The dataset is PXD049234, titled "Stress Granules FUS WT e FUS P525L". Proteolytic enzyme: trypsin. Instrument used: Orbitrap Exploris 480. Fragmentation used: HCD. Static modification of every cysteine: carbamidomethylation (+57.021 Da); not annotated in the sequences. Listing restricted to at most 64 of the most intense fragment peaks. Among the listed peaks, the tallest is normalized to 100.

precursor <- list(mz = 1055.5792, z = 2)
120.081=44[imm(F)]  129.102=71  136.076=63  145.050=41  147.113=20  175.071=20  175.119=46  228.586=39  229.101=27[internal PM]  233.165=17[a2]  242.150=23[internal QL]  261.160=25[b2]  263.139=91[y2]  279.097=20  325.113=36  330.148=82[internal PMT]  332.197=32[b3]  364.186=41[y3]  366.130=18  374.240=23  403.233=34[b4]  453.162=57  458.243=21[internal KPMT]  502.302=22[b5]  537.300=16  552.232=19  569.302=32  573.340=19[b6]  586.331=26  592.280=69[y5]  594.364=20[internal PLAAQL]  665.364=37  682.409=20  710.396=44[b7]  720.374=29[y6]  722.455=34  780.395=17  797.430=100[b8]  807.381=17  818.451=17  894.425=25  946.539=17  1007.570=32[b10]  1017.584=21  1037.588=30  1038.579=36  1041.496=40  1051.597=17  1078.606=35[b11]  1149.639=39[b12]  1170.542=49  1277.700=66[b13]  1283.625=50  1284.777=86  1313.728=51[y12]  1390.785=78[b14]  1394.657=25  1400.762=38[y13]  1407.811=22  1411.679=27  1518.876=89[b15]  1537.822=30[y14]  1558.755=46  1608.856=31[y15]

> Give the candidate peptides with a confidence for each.
FLAAVAHSPLAAQLKPMTPF (confidence 99%)

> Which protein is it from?
Helicase MOV-10 (MOV10, Q9HCE1), residues 237 to 256.

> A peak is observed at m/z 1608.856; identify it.
For m/z 1608.856, the assignment is y15: the last 15 residues (AHSPLAAQLKPMTPF), charge 1+.